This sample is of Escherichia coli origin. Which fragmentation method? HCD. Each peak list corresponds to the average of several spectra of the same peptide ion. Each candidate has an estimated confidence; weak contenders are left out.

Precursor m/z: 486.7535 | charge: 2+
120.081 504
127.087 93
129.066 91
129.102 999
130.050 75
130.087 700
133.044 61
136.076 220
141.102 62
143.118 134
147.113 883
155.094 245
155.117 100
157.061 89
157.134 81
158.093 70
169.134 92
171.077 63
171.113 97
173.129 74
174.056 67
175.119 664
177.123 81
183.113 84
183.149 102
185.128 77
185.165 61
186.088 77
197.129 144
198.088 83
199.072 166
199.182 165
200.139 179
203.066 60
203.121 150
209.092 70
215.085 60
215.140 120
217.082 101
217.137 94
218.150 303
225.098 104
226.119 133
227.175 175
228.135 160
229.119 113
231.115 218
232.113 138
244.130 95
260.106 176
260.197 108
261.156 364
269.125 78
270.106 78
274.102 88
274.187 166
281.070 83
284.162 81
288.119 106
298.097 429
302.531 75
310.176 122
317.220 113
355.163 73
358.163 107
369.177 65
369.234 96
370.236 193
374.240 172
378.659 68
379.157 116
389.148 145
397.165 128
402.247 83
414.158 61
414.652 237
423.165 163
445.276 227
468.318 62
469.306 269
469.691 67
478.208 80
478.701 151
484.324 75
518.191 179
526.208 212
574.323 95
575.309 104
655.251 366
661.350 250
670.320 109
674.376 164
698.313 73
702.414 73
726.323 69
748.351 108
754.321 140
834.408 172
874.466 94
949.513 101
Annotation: 147.113 (y1), 261.156 (y2), 374.240 (y3), 445.276 (y4), 574.323 (y5), 661.350 (y6), 199.072 (b2), 129.102 (y1-H2O), 130.087 (y1-NH3), 244.130 (y2-NH3), 171.077 (a2), 284.162 (a3)
What it could be:
1. Q(-17.03)SISEAINK [0.99]
Theoretical neutral mass: 971.4924 Da
Stretches of unproven order: Q1-S2